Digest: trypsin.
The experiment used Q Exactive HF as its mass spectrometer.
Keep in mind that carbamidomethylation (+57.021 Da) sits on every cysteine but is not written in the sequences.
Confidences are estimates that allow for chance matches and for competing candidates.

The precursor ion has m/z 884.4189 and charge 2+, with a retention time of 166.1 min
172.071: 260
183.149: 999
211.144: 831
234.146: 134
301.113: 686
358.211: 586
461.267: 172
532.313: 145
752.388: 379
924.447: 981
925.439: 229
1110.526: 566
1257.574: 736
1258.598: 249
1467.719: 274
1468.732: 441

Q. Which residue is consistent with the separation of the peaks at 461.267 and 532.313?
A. With a residue mass of 71.037, alanine (A) matches the gap of 71.046.

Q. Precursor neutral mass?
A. 1766.823 Da; that is (m/z − 1.00728) times 2.

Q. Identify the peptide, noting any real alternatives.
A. {"DGQPLFWGDGYANLSK": 0.99}

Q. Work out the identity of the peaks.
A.
m/z 183.149: int(PL-CO)
m/z 211.144: int(PL)
m/z 234.146: y2
m/z 301.113: b3
m/z 358.211: int(PLF)
m/z 461.267: y4
m/z 532.313: y5
m/z 752.388: y7
m/z 924.447: y9
m/z 1110.526: y10
m/z 1257.574: y11
m/z 1467.719: y13
m/z 1468.732: y13 isotope

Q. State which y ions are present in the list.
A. y2, y4, y5, y7, y9, y10, y11 and y13.

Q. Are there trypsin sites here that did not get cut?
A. Zero.

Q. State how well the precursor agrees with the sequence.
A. The theoretical value, m/z 884.4205, yields a relative error of -1.8 ppm.